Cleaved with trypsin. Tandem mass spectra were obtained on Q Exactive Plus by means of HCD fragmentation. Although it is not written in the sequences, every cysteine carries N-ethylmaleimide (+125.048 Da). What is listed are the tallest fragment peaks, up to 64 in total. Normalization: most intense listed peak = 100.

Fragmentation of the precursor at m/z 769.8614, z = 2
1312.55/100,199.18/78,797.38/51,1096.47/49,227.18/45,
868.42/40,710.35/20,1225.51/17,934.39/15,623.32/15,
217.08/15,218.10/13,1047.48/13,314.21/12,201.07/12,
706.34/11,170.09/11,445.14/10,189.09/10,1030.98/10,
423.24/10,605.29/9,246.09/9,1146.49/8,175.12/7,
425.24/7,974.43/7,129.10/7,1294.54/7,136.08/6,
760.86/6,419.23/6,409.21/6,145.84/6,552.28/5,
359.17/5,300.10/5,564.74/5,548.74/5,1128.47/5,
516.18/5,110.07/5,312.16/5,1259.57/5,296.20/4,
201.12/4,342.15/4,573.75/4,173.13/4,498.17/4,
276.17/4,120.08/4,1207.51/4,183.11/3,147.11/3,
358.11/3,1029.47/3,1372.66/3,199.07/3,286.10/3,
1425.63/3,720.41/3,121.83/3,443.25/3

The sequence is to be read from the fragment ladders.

The uncharged mass of the precursor at m/z 769.8614 (2+) is 1537.708 Da.

y ladder, starting at 19.018 for water plus a proton, read from the C-terminus:
y1 175.12: +156.10 = R
y2 276.17: +101.05 = T
y3 423.24: +147.07 = F
y4 552.28: +129.04 = E
y5 623.32: +71.04 = A
y6 710.35: +87.03 = S
y7 797.38: +87.03 = S
y8 868.42: +71.04 = A
y9 1096.47: +228.05 = C(+125.05)
y10 1225.51: +129.04 = E
y11 1312.55: +87.04 = S
y12 1425.63: +113.08 = L/I
Gap from the last y ion to MH+: 113.09 = L/I

Reading the b ions from the N-terminus, with a proton (1.007) as the start:
b2 227.18: +226.17 = a mass that would fit L/I + L/I
b3 314.21: +87.03 = S
b4 443.25: +129.04 = E

The matching sequence is LLSECASSAEFTR, which has a calculated mass of 1537.708 Da. The steps do not tell L from I, so the letters chosen there are not shown by the ladders.

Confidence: 99%
Matched peaks: 120.08 [Imm-F]; 173.13 [internal-LS-28]; 175.12 [y1]; 183.11 [internal-LS-18]; 189.09 [internal-SE-28]; 199.07 [internal-SE-18]; 199.18 [a2]; 201.12 [internal-LS]; 217.08 [internal-SE]; 227.18 [b2]; 276.17 [y2]; 296.20 [b3-18]; 300.10 [internal-CA]; 314.21 [b3]; 358.11 [internal-EC]; 423.24 [y3]; 425.24 [b4-18]; 443.25 [b4]; 445.14 [internal-SEC]; 516.18 [internal-SECA]; 548.74 [y9^2]; 552.28 [y4]; 623.32 [y5]; 710.35 [y6]; 760.86 [precursor-18^2]; 797.38 [y7]; 868.42 [y8]; 1096.47 [y9]; 1207.51 [y10-18]; 1225.51 [y10]; 1294.54 [y11-18]; 1312.55 [y11]; 1425.63 [y12]